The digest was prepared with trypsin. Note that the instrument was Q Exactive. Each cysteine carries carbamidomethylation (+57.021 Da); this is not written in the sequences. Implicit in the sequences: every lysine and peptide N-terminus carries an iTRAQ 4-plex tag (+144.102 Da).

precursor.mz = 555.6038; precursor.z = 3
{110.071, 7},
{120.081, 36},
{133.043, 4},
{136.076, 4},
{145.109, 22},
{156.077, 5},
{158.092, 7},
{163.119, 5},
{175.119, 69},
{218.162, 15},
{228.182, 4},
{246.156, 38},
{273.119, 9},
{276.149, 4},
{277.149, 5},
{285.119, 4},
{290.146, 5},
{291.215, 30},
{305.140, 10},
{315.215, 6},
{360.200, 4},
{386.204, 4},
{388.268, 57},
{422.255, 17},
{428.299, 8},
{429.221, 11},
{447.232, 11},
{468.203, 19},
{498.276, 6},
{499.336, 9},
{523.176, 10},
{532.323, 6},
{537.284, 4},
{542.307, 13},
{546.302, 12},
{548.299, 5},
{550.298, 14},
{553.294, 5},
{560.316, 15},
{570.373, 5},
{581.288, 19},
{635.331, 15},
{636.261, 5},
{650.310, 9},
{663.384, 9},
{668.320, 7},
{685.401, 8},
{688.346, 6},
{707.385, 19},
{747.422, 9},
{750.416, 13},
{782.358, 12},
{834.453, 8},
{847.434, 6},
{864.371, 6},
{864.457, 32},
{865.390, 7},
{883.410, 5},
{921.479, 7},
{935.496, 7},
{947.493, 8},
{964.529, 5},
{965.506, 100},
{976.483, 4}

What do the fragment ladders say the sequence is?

Neutral precursor mass: 1663.790 Da, from m/z 555.6038 at charge 3+.

y-ion series, C-terminus onward, starting at 19.018 (water plus a proton):
y1 291.215: +272.197 = K(+144.10)
y2 388.268: +97.053 = P
y3 548.299: +160.031 = C(+57.02)
y4 635.331: +87.032 = S
From the last y ion to the intact peptide (MH+): 1029.47 = an unread stretch

b series read N-terminus first; origin at a proton (1.007):
b1 305.140: +304.133 = C(+57.02) with the terminal +144.10
b2 468.203: +163.063 = Y
b3 581.288: +113.085 = L/I
b4 668.320: +87.032 = S
b5 782.358: +114.038 = N
b6 883.410: +101.052 = T

Joining the ladders at b 883.410 and y 635.331: 147.06 = F

Result: CYISNTFSCPK, 1663.794 Da (calculated). These steps cannot tell L from I.

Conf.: very high
Fragment assignments:
immonium F	120.081
immonium C(cam)	133.043
immonium Y	136.076
tag ion	145.109
y(1)	291.215
b(1)	305.140
y(2)	388.268
b(2)	468.203
y(3)	548.299
a(3)	553.294
b(3)	581.288
y(4)	635.331
b(4)-H2O	650.310
b(4)	668.320
b(5)	782.358
b(6)	883.410